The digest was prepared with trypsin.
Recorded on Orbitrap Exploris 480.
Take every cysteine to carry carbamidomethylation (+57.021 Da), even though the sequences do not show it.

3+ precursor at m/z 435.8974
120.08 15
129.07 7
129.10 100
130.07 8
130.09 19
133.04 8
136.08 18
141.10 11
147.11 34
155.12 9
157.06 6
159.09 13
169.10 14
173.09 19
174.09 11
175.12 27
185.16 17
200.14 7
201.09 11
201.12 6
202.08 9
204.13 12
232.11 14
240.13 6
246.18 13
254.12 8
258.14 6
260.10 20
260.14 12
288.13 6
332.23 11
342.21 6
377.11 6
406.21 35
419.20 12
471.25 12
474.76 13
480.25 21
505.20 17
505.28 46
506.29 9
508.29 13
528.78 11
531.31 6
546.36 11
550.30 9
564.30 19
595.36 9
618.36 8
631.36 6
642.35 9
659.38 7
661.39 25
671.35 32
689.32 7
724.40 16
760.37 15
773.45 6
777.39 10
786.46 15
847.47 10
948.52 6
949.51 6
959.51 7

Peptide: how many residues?
12 residues.

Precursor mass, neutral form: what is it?
1304.670 Da, the result of (m/z minus 1.00728) times 3.

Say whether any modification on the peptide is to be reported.
None to report.

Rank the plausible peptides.
1. NSGVTWDTLKGK (0.99)

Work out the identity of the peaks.
129.10 is y1-H2O; 130.09 is y1-NH3; 147.11 is y1; 159.09 is imm. W; 174.09 is a2; 202.08 is b2; 204.13 is y2; 332.23 is y3; 474.76 is y8++; 546.36 is y5; 661.39 is y6; 847.47 is y7; 948.52 is y8

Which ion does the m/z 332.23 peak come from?
m/z 332.23 corresponds to y3, i.e. the last 3 residues (KGK), charge 1+.

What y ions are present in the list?
y1, y2, y3, y5, y6, y7 and y8.

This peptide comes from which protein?
Serotransferrin (A0A8C4EL87), residues 470 to 481 (not unique: other genes encoding it, 6).

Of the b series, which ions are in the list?
b2.